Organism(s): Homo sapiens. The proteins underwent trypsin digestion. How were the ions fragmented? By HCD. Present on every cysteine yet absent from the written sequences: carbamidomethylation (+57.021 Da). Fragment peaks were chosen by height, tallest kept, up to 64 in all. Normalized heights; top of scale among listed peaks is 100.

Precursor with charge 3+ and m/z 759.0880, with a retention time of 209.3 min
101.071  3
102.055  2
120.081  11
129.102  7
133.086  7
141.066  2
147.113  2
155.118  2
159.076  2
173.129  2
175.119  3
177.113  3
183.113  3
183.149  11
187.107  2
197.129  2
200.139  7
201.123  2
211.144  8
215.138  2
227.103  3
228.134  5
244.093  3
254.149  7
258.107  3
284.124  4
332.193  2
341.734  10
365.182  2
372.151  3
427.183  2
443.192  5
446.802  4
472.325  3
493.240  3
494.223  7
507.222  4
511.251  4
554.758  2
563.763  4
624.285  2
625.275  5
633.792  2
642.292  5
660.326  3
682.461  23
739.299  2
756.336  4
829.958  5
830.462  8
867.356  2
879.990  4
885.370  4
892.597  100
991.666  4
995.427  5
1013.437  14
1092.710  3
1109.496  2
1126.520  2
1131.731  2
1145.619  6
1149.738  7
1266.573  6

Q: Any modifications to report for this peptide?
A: Negative.

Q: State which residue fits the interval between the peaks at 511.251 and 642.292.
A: The spacing comes out at 131.041. That corresponds to methionine (M), residue mass 131.040.

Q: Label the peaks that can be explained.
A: 175.119: y1 +R | 472.325: y4 +LLA | 682.461: y6 +PI | 341.734: y6++ | 892.597: y8 +PL | 446.802: y8++ | 991.666: y9 +V | 1092.710: y10 +T | 1149.738: y11 +G | 228.134: b2 +QV | 511.251: b5 +GPE | 642.292: b6 +M | 756.336: b8 +GG | 885.370: b9 +E | 1013.437: b10 +Q | 1126.520: b11 +L | 1131.731: y11-H2O | 365.182: b4-NH3 | 493.240: b5-H2O | 494.223: b5-NH3 | 624.285: b6-H2O | 995.427: b10-H2O | 1109.496: b11-NH3 | 1266.573: b13-H2O | 101.071: a1 | 200.139: a2 | 141.066: int. GT-H2O | 159.076: int. GT | 173.129: int. TV-CO | 183.113: int. TV-H2O | 183.149: int. PL-CO | 197.129: int. VP | 201.123: int. TV | 211.144: int. PL | 227.103: int. PE | 244.093: int. GGE | 254.149: int. VGP | 258.107: int. EQ | 284.124: int. GPE | 372.151: int. GGEQ | 102.055: immonium E

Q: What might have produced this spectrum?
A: QVGPEMGGEQLGTVPLPILLAR
Certainty: 0.99

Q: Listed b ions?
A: b2, b5, b6, b8, b9, b10 and b11.